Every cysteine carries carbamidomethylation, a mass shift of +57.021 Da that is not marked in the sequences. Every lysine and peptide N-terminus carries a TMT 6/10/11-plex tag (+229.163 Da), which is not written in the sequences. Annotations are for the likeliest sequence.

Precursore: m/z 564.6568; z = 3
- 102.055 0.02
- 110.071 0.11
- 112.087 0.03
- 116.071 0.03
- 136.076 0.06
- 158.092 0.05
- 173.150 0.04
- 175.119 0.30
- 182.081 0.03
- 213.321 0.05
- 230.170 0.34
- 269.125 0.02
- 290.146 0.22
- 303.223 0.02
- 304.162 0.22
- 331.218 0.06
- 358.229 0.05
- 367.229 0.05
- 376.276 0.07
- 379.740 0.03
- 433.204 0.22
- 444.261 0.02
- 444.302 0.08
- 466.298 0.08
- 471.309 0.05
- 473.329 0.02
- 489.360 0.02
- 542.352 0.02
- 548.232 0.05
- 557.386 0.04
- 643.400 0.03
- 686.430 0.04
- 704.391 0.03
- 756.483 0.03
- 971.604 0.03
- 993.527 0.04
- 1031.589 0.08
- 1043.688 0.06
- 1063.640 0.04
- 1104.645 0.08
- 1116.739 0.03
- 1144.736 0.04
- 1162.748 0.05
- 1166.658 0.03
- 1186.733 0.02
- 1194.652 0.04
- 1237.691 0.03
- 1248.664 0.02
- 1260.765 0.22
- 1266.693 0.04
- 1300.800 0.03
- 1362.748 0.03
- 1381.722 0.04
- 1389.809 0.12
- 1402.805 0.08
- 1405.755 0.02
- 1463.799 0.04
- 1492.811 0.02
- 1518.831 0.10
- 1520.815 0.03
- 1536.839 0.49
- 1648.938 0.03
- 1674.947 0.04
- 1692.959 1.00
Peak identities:
175.119: y1
304.162: y2
433.204: y3
548.232: y4
1248.664: y8
331.218: b1
444.302: b2
557.386: b3
686.430: b4
1043.688: b5
1144.736: b6
158.092: y1-NH3
303.223: a1
1116.739: a6
102.055: immonium E
112.087: immonium R-NH3
230.170: cleaved tag
Peptide matches:
1) TLIEKTN(deam)EER (prob. 99%)
Modified residues: deamidation on N7; Molecular formula: C67[13C]8H128N16[15N]2O25; Monoisotopic mass: 1690.9507 Da; Mass error: -1.3 ppm; Share of listed intensity explained: 30%; Bond coverage: 9 of 9; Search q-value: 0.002; Protein: Clusterin (CLU, P10909); Position in protein: 58-67; Taxon: Homo sapiens

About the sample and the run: The sample was sourced from Homo sapiens. Conditions of this sample: material: esophageal biopsy; multiplexed: Barrett's esophagus, paired adjacent normal and non-Barrett's control biopsies. Protease used: trypsin. What were the spectra measured on? Q Exactive HF-X. Fragment m/z values are singly charged equivalents where a charge could be assigned, and as recorded otherwise.